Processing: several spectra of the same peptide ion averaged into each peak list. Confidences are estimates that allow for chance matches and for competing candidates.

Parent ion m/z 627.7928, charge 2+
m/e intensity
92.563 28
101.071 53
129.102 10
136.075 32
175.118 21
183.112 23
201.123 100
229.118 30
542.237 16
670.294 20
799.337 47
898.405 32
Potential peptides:
1. DLQVEQYCTR (confidence 0.99)
Formula: C52H83N15O19S
Monoisotopic mass: 1253.5710 Da
Matched intensity: 85%
Bond coverage: 6 of 9
Protein match: Mating pair stabilization protein TraN (traN, P24082)
Residues: 150-159
Organism: Escherichia coli
Order not shown by the fragments: D1-L2, Y7-T9
Peak assignments: Q immonium (101.071); Y immonium (136.075); y1 (175.118); a2 (201.123); b2 (229.118); y4 (542.237); y5 (670.294); y6 (799.337); y7 (898.405)

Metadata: Organism(s): Escherichia coli. Fragmented using HCD.